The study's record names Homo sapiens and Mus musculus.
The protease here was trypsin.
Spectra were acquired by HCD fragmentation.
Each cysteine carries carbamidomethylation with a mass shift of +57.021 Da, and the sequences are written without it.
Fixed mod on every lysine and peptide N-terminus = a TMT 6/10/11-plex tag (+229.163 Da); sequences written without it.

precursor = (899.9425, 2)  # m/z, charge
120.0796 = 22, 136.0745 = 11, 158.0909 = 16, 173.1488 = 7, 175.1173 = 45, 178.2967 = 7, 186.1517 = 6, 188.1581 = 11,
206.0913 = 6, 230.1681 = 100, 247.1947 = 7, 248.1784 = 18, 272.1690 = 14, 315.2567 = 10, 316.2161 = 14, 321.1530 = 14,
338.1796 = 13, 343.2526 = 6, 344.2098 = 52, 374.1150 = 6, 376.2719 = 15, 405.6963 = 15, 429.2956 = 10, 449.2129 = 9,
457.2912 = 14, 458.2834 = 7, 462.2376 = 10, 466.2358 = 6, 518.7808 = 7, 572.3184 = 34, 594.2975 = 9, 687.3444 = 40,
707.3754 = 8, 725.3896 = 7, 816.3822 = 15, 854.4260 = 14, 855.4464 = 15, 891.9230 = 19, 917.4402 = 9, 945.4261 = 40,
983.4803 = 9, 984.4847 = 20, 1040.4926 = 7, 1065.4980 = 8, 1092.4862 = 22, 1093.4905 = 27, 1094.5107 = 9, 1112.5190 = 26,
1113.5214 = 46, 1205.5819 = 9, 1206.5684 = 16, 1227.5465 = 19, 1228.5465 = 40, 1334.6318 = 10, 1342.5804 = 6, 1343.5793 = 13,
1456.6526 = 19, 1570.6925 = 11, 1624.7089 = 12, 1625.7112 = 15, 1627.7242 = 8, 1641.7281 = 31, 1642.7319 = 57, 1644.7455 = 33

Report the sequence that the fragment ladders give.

The precursor sits at m/z 899.9425 with charge 2+, so the neutral mass is 1797.870 Da.

y ladder, read from the C-terminal end, beginning with water plus a proton (19.018):
y1 175.1173: +156.0995 = R
y2 338.1796: +163.0623 = Y
y3 466.2358: +128.0562 = Q
y4 594.2975: +128.0617 = Q
y5 707.3754: +113.0779 = L/I
y7 983.4803: +276.1049 = tentatively E + F, order unknown
y8 1112.5190: +129.0387 = E
y9 1227.5465: +115.0275 = D
y10 1342.5804: +115.0339 = D
Gap between the last y ion and the whole peptide (MH+): 456.30 = tentatively A + R, or L/I + N, or Q + V, after taking off the terminal +229.16, order unknown

The b-ion series, read from the N-terminus, with a start of 1.007 (one proton):
b1 344.2098: +343.2025 = N with the terminal +229.16
b2 457.2912: +113.0814 = L/I
b3 572.3184: +115.0272 = D
b4 687.3444: +115.0260 = D
b5 816.3822: +129.0378 = E
b6 945.4261: +129.0439 = E
b7 1092.4862: +147.0601 = F
b8 1205.5819: +113.0957 = L/I

It matches NLDDEEFLQQYR, which is 1797.874 Da by calculation. Note that the steps do not separate L from I.

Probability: 99%
Peak identities: [(175.1173, "y1"), (338.1796, "y2"), (466.2358, "y3"), (594.2975, "y4"), (707.3754, "y5"), (983.4803, "y7"), (1112.5190, "y8"), (1227.5465, "y9"), (1342.5804, "y10"), (344.2098, "b1"), (457.2912, "b2"), (572.3184, "b3"), (687.3444, "b4"), (816.3822, "b5"), (945.4261, "b6"), (1092.4862, "b7"), (1205.5819, "b8"), (158.0909, "y1-17"), (321.1530, "y2-17"), (449.2129, "y3-17"), (1094.5107, "y8-18"), (316.2161, "a1"), (429.2956, "a2"), (374.1150, "internal DEE"), (120.0796, "immonium F"), (136.0745, "immonium Y"), (230.1681, "tag ion"), (1093.4905, "b7 13C")]